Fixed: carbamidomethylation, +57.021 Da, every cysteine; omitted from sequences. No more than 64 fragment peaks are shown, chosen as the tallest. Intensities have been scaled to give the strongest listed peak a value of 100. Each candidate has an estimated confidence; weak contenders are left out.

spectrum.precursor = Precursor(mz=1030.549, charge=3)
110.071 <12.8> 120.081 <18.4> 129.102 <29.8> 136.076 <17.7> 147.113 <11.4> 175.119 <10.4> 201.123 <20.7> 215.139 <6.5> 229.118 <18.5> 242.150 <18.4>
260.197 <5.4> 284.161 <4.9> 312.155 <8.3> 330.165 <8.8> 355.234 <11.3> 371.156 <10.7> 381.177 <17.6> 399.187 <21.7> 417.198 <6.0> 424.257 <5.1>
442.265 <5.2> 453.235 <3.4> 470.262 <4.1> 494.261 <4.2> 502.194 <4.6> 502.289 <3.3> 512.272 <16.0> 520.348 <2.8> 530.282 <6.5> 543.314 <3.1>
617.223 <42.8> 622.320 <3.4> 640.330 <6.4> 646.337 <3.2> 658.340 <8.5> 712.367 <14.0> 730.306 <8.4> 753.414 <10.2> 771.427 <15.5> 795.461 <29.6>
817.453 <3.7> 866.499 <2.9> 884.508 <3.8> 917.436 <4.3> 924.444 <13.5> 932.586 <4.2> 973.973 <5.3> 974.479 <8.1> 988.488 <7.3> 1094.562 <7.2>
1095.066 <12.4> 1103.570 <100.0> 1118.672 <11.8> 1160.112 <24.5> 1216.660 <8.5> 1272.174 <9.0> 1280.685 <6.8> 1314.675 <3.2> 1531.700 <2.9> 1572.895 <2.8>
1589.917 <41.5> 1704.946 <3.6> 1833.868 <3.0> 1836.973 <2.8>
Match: DLTSIQLLPSGEMDPNFISVRQQFLLK
Confidence in the match: confident
Not ruled out: none close
Share of listed intensity explained: 77%
Bond coverage: 13 of 26
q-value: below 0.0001
Species: Homo sapiens
Order taken from the database: D1-L2, P9-M13, P15-I18, S19-Q23, F24-L25
Fragment annotation: 120.081 = imm. F, 129.102 = y1-H2O, 147.113 = y1, 201.123 = a2, 215.139 = int(LT), 229.118 = b2, 242.150 = int(IQ), 260.197 = y2, 312.155 = b3-H2O, 330.165 = b3, 355.234 = int(IQL), 371.156 = int(PSGE), 399.187 = b4-H2O, 417.198 = b4, 442.265 = int(SIQL), 502.194 = int(PSGEM), 502.289 = a5, 512.272 = b5-H2O, 520.348 = y4, 530.282 = b5, 617.223 = int(PSGEMD), 640.330 = b6-H2O, 658.340 = b6, 753.414 = b7-H2O, 771.427 = b7, 795.461 = y13^2, 866.499 = b8-H2O, 884.508 = b8, 1094.562 = y19-H2O^2, 1095.066 = y19-NH3^2, 1103.570 = y19^2, 1118.672 = y9, 1160.112 = y20^2, 1216.660 = y21^2, 1272.174 = y22-NH3^2, 1280.685 = y22^2, 1572.895 = y13-NH3, 1589.917 = y13, 1704.946 = y14

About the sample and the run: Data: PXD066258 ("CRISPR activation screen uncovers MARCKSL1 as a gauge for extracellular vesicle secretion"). Taxonomy: Homo sapiens. Peptides were produced with trypsin as the protease. Tandem mass spectra were obtained by HCD.